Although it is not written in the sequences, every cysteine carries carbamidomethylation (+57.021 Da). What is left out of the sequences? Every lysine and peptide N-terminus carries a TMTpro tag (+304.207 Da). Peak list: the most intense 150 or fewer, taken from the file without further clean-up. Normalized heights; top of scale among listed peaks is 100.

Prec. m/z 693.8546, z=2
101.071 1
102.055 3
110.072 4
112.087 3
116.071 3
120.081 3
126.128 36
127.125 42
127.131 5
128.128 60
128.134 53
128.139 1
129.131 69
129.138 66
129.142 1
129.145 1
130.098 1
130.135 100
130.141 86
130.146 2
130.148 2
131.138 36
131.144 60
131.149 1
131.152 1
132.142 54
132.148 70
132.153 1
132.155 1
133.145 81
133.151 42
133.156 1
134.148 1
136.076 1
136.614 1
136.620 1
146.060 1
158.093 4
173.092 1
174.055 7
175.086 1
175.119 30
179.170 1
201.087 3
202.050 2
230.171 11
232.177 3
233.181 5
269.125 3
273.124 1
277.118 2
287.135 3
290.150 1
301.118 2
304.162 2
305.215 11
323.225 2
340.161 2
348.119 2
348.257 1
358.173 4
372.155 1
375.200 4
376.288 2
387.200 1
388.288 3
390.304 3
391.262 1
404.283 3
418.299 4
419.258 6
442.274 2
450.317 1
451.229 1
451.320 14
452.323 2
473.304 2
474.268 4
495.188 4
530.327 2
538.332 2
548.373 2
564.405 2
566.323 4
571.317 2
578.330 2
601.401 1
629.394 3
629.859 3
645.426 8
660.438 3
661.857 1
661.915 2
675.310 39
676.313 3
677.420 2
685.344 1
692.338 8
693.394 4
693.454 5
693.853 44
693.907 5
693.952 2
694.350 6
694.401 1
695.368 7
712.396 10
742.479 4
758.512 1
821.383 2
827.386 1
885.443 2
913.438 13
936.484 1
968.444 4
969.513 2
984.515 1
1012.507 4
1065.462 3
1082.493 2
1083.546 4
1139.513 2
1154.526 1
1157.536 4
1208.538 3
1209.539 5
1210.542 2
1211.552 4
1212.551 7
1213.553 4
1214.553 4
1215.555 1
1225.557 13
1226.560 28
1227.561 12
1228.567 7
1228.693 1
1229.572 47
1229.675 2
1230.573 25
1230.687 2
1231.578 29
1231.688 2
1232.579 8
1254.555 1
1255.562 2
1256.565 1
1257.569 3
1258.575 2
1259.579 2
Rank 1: NFEW[Dioxidation]VAER
Confidence in the match: probable
Explained intensity: 72%; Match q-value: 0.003; Protein: Bifunctional phosphoribosylaminoimidazole carboxylase/phosphoribosylaminoimidazole succinocarboxamide synthetase (PAICS, P22234); Protein positions: 248-255; Residues the ladder does not order: E3-W4
Labelled peaks: 130.135 = reporter ion; 130.141 = reporter ion; 133.145 = reporter ion; 132.148 = reporter ion; 129.131 = reporter ion; 129.138 = reporter ion; 131.144 = reporter ion; 128.128 = reporter ion; 132.142 = reporter ion; 128.134 = reporter ion; 693.853 = prec^2; 127.125 = reporter ion; 133.151 = reporter ion; 675.310 = y5-NH3; 131.138 = reporter ion; 126.128 = reporter ion; 175.119 = y1; 913.438 = b4; 305.215 = tag ion; 419.258 = b1; 694.350 = prec^2 iso1; 127.131 = reporter ion; 1012.507 = b5; 358.173 = y3-NH3; 158.093 = y1-NH3; 495.188 = FEW[Dioxidation] internal; 1083.546 = b6; 566.323 = b2; 968.444 = y7; 474.268 = y4; 375.200 = y3; 676.313 = y5-NH3 iso1; 112.087 = imm(R-NH3); 102.055 = imm(E); 287.135 = y2-NH3; 120.081 = imm(F); 130.146 = reporter ion; 304.162 = y2; 885.443 = a4; 821.383 = y6; 130.148 = reporter ion; 538.332 = a2; 132.153 = reporter ion; 133.156 = reporter ion; 128.139 = reporter ion; 134.148 = reporter ion; 984.515 = a5; 129.145 = reporter ion; 129.142 = reporter ion; 391.262 = a1; 131.149 = reporter ion; 685.344 = prec-NH3^2

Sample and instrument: Host proteins cross-linked to influenza A haemagglutinin were knocked down by siRNA in A549 cells, and the effect on the host proteome and on haemagglutinin glycosylation after infection was measured. Full proteome and glycopeptide-enriched samples were TMT-labelled, pooled and pre-fractionated before LC-MS/MS; these runs are full-proteome fractions of one TMT set. Sample details: organism: Homo sapiens; influenza A virus; strain: A549; material: cells; fraction: F14. Peptides were generated by digestion with trypsin. The peptide ions were fragmented by HCD.